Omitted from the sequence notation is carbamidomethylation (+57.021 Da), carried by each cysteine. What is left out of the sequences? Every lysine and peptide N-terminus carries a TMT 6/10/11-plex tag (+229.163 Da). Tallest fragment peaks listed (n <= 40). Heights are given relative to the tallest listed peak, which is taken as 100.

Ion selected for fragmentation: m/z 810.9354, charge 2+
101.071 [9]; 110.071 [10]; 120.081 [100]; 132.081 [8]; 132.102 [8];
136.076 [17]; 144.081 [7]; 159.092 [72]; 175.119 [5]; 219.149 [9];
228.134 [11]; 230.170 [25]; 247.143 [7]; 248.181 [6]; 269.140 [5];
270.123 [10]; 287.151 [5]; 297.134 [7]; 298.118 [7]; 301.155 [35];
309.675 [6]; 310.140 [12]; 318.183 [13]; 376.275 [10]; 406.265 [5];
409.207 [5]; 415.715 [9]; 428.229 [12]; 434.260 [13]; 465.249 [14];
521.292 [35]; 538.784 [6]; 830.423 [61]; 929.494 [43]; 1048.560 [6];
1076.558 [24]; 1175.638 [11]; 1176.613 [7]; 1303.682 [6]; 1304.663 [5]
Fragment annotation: 132.102 = y1, 318.183 = y2, 434.260 = b2, 521.292 = b3, 830.423 = b6, 929.494 = b7, 1076.558 = b8, 1175.638 = b9, 1303.682 = b10, 428.229 = y3-H2O, 406.265 = a2, 1048.560 = a8, 219.149 = VF-CO internal, 228.134 = VQ internal, 247.143 = VF internal, 310.140 = PPD internal, 409.207 = PPDV internal, 101.071 = immonium Q, 120.081 = immonium F, 159.092 = immonium W, 230.170 = tag ion
Hits:
1. GFSPPDVFVQWL (0.99)
Formula: C77[13C]4H114N15[15N]O19
Calculated monoisotopic mass: 1619.8551 Da
Precursor mass error: +0.7 ppm
Share of listed intensity explained: 73%
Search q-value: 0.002
Order taken from the database: G1-F2, P4-D6

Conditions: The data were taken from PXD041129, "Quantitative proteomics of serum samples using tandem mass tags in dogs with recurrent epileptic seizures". organism=Canis lupus. Digested with trypsin. Source instrument: Q Exactive.